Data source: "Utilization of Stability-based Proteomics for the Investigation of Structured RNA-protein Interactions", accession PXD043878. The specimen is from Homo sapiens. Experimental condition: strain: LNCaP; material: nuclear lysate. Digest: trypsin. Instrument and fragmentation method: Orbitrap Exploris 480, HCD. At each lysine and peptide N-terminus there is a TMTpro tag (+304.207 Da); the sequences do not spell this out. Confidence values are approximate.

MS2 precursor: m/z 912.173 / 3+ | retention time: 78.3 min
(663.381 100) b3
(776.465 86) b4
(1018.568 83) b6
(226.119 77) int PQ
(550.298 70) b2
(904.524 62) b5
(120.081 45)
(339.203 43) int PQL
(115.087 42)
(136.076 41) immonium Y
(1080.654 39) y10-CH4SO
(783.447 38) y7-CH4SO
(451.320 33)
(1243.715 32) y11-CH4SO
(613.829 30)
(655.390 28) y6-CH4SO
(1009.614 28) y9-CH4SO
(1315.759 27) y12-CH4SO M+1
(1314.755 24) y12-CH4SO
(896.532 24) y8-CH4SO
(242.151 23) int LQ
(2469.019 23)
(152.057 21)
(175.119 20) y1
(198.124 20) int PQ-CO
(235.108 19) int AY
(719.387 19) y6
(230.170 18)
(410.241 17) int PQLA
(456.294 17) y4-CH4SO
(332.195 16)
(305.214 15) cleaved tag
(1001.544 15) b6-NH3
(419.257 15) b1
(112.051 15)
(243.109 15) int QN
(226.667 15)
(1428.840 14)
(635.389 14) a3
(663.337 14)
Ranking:
* NMLLQNPQLAYALLQAQVVM[Oxidation]R - 90%
Elemental formula: C115[13C]7H205N31[15N]2O33S2; Calculated mass: 2733.4995 Da; Bonds covered: 8 of 20; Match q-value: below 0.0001; Precursor neutral mass: 2733.497 Da; Residues the ladder does not order: P7-Q15, A16-M20